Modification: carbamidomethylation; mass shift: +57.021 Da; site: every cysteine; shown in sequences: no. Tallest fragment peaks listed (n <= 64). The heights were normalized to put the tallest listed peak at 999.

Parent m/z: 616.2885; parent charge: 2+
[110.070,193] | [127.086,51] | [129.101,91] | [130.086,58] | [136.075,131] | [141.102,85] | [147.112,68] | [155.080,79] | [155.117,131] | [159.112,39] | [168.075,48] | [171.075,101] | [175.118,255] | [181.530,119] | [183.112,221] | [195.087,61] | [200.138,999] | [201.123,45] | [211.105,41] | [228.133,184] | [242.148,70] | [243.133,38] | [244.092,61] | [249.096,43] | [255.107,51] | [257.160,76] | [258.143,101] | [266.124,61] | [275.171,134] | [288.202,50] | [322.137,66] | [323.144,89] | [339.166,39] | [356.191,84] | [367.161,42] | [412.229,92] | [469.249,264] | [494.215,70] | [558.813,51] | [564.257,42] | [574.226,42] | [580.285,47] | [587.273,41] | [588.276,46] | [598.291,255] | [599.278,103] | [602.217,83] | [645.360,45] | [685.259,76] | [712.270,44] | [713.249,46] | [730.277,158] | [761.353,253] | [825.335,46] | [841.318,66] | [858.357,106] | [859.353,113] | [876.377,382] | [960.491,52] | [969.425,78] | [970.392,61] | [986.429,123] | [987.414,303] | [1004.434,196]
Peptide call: NLQDYEGHQK (0.99)
Mods: none | Elemental formula: C52H78N16O19 | Calculated monoisotopic mass: 1230.5629 Da | Error: -0.4 ppm | Intensity explained: 63% | Cleavages seen: 8 of 9 | Measured neutral mass: 1230.562 Da | Termini: one end was not made by the enzyme | Stretches of unproven order: N1-L2
Fragment matches: {"200.138": "a2", "876.377": "y7", "987.414": "y8-NH3", "469.249": "y4", "598.291": "y5", "761.353": "y6", "1004.434": "y8", "110.070": "immonium H", "228.133": "b2", "275.171": "y2", "136.075": "immonium Y", "986.429": "y8-H2O", "859.353": "y7-NH3", "258.143": "y2-NH3", "412.229": "y3", "129.101": "y1-H2O", "323.144": "internal GHQ", "356.191": "b3", "257.160": "y2-H2O", "242.148": "internal LQ", "147.112": "y1", "195.087": "internal GH", "244.092": "internal QD", "266.124": "internal HQ", "130.086": "y1-NH3", "580.285": "y5-H2O", "211.105": "b2-NH3", "339.166": "b3-NH3"}

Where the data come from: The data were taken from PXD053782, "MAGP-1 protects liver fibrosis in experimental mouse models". This one is from Mus musculus. Protease used: trypsin. Recorded with HCD fragmentation (instrument: LTQ Orbitrap Elite).